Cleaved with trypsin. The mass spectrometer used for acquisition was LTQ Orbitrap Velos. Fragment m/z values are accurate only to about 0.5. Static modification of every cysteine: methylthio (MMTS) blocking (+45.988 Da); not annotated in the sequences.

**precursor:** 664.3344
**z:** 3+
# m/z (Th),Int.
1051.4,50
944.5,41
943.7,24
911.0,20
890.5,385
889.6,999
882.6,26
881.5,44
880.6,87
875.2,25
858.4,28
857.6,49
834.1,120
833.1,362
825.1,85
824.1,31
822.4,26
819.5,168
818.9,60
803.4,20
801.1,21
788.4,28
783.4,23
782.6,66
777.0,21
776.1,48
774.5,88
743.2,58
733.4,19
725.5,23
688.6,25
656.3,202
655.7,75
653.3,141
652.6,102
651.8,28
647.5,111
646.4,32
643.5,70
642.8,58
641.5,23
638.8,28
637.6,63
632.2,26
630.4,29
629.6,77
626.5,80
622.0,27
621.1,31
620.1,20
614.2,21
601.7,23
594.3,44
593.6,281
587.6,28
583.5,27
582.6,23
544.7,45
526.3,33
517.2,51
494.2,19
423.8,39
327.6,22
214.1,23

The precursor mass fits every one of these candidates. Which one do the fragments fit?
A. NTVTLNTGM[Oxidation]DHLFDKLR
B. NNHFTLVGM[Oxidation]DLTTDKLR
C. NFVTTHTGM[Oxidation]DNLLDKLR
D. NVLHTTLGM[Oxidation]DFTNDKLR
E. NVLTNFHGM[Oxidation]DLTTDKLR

Pick E, NVLTNFHGM[Oxidation]DLTTDKLR. How many b and y ions does each candidate match? 3 for A, 8 for B, 5 for C, 5 for D and 13 for E.

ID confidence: 90%
Peaks accounted for:
m/z 632.2: y5
m/z 733.4: y6
m/z 583.5: y10^2
m/z 651.8: y11^2
m/z 725.5: y12^2
m/z 782.6: y13^2
m/z 833.1: y14^2
m/z 889.6: y15^2
m/z 593.6: y15^3
m/z 626.5: y16^3
m/z 214.1: b2
m/z 788.4: b14^2
m/z 880.6: y15-H2O^2